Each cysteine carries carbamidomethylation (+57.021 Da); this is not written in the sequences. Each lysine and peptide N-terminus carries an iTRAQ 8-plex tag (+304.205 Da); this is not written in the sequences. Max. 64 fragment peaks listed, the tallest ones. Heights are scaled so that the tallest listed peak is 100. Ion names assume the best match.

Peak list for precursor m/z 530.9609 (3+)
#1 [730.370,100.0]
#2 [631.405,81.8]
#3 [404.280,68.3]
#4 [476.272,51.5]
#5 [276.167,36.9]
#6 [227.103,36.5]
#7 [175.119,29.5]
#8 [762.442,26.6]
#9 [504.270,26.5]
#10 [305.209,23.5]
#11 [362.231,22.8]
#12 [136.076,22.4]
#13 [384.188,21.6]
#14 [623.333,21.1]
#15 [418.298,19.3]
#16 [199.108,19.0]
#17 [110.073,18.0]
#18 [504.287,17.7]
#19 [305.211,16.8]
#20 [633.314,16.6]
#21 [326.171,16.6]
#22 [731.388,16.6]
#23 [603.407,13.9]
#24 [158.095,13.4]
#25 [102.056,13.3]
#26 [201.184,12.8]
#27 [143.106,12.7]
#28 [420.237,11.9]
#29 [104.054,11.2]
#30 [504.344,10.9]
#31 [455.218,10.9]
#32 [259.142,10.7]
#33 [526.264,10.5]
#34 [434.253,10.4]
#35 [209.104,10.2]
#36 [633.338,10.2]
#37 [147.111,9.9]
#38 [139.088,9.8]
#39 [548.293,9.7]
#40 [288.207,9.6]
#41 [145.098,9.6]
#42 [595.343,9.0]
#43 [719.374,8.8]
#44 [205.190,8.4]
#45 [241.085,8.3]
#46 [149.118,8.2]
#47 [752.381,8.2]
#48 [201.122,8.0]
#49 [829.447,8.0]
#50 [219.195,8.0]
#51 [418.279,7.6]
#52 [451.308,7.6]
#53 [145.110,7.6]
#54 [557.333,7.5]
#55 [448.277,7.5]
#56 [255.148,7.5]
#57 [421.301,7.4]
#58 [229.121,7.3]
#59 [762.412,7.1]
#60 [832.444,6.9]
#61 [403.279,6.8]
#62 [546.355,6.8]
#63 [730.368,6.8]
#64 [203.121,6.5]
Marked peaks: 175.119 [y1] | 276.167 [y2] | 504.270 [y4] | 633.314 [y5] | 730.370 [y6] | 829.447 [y7] | 404.280 [b1] | 631.405 [b3] | 762.442 [b4] | 158.095 [y1-NH3] | 259.142 [y2-NH3] | 504.344 [a2] | 603.407 [a3] | 199.108 [int. PE-CO] | 227.103 [int. PE] | 326.171 [int. VPE] | 104.054 [imm. M] | 305.211 [whole tag]
Rank 1: VQVMVPEVETR [99%]
Modifications: only the fixed ones
Theoretical neutral mass: 1589.8754 Da
Matched intensity: 50%
Cleavages seen: 8 of 10
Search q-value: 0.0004
Measured neutral mass: 1589.861 Da

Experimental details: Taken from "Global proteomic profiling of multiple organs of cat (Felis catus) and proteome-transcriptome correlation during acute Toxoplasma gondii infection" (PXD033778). The sample was prepared from Felis catus. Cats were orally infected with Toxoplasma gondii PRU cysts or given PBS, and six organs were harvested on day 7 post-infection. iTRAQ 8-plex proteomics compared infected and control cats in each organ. Sample details: time: 7 days post-infection. Digestion: trypsin. Which instrument? TripleTOF 5600.